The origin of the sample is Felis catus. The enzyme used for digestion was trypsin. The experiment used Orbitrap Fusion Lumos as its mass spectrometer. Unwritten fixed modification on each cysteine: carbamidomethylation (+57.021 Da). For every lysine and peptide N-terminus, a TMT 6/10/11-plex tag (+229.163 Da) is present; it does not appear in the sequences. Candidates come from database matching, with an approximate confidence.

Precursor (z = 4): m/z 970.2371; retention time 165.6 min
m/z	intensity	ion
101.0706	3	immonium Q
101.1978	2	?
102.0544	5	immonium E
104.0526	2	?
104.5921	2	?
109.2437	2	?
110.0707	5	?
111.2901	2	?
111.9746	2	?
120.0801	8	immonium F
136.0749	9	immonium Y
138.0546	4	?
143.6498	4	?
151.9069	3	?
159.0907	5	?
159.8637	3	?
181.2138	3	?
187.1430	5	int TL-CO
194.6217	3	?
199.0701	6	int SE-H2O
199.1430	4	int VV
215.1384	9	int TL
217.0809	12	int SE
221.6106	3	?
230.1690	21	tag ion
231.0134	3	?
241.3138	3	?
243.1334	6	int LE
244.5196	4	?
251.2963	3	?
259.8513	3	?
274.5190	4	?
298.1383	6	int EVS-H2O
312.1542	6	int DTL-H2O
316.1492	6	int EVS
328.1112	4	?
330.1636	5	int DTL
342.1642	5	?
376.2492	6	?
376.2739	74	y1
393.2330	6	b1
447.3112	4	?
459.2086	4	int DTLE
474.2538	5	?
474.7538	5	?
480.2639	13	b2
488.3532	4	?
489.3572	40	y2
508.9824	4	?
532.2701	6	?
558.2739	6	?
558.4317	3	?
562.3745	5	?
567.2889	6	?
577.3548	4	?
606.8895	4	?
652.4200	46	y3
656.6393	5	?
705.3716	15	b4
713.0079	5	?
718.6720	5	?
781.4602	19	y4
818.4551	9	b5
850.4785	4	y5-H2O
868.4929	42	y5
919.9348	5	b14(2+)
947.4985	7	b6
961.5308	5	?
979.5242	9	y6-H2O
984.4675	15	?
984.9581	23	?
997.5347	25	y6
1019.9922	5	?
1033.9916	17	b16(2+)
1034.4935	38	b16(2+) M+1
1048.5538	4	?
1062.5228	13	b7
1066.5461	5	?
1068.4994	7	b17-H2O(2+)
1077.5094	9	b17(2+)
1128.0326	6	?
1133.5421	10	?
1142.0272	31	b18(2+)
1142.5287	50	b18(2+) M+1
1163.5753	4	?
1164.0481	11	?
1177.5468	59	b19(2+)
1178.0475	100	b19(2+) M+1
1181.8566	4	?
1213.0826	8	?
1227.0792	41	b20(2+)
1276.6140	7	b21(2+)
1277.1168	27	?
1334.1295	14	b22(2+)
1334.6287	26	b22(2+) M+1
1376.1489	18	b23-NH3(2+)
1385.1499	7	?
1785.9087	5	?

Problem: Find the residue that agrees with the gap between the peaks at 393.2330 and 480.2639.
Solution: For a gap of 87.0309, the match is serine (S), with residue mass 87.0320.

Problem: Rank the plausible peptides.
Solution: YSPQLEDAGSEEFREVSEAVVDTLESEYLK (99%)

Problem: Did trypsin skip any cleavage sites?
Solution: 1 in total, after R14.

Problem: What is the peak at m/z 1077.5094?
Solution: The peak at m/z 1077.5094 belongs to b17(2+), i.e. the first 17 residues (YSPQLEDAGSEEFREVS), charge 2+.

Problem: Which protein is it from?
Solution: Heparan sulfate proteoglycan 2 (HSPG2, A0ABI8AJX6), residues 96 to 125.